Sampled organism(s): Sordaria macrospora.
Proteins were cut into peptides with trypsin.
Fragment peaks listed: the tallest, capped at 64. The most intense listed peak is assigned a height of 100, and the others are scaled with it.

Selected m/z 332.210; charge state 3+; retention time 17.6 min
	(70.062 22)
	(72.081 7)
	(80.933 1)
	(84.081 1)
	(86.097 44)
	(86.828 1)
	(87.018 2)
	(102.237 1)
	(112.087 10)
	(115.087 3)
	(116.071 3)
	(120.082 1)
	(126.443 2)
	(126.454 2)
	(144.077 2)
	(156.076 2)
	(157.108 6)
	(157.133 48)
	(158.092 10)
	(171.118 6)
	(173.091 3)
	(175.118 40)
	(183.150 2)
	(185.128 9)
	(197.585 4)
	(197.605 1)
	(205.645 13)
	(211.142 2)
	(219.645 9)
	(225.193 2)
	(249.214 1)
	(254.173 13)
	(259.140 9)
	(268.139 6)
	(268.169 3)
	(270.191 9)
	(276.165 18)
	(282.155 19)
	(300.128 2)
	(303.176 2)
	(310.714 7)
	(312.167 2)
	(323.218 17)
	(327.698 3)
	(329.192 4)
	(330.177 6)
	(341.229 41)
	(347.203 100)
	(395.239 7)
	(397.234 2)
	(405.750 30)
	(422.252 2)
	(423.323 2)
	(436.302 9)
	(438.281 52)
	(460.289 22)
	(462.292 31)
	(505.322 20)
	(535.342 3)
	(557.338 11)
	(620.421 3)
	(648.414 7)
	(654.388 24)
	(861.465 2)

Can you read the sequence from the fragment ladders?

Converting the precursor at m/z 332.210 (3+) to neutral mass gives 993.608 Da.

Reading the y ions from the C-terminus, with water plus a proton (19.018) as the start:
y1 175.118: +156.100 = R
y2 276.165: +101.047 = T
y3 347.203: +71.038 = A
y4 460.289: +113.086 = L/I
y5 557.338: +97.049 = P
y6 654.388: +97.050 = P
Last y ion to MH+: 340.23 = a gap that this step does not resolve

b series, read from the N-terminus, beginning at a proton (1.007):
b2 185.128: +184.121 = possibly A + L/I (order not shown)
b3 341.229: +156.101 = R
b4 438.281: +97.052 = P
b6 648.414: +210.133 = possibly L/I + P (order not shown)
Whole peptide (MH+, less water) minus the last b ion: 328.19 = a gap that this step does not resolve

Partial sequence: (184.121 Da)RPPLATR. Mass does not tell L from I, so L stands for either.

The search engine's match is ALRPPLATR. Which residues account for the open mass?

184.121 Da is AL, whose residues add up to 184.121.
The peptide's calculated mass is 993.608 Da.

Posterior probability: 0.99
Peak identities: L/I immonium at 86.097, R-NH3 immonium at 112.087, y1-H2O at 157.108, a2 at 157.133, y1-NH3 at 158.092, b3²⁺ at 171.118, int(AT) at 173.091, y1 at 175.118, int(PL-CO) at 183.150, b2 at 185.128, int(PL) at 211.142, b4²⁺ at 219.645, y2-NH3 at 259.140, b5²⁺ at 268.169, int(LR) at 270.191, y2 at 276.165, b3-H2O at 323.218, y6²⁺ at 327.698, y3-H2O at 329.192, y3-NH3 at 330.177, b3 at 341.229, y3 at 347.203, y7-NH3²⁺ at 397.234, y7²⁺ at 405.750, b4 at 438.281, y4 at 460.289, y8²⁺ at 462.292, y5 at 557.338, a6 at 620.421, b6 at 648.414, y6 at 654.388